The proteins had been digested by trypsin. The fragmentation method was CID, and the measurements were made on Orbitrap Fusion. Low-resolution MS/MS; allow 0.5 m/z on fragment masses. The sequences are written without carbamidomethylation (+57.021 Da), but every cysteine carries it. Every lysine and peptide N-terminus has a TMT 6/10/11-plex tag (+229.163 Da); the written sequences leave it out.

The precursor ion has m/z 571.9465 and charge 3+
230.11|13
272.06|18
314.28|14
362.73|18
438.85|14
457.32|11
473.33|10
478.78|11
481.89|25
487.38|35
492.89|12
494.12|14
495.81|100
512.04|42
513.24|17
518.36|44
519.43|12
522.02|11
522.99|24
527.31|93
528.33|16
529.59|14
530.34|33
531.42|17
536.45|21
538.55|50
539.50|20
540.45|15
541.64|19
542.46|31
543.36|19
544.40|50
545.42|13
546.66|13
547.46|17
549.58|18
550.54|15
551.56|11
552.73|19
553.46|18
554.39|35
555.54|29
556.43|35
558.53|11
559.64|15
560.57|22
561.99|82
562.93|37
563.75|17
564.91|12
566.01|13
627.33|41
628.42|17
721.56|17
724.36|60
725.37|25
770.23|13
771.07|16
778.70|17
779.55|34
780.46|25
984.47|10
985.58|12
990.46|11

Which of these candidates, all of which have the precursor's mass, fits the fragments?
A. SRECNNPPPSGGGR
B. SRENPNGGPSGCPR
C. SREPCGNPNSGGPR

Option A, SRECNNPPPSGGGR.

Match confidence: 99%
Assigned peaks: 314.28 = y7^2+ | 362.73 = y8^2+ | 438.85 = b5^2+ | 473.33 = b2 | 495.81 = b6^2+ | 530.34 = y6 | 544.40 = b7^2+ | 566.01 = p-H2O^3+ | 627.33 = y7 | 628.42 = y7 isotope | 724.36 = y8 | 725.37 = y8 isotope | 990.46 = b6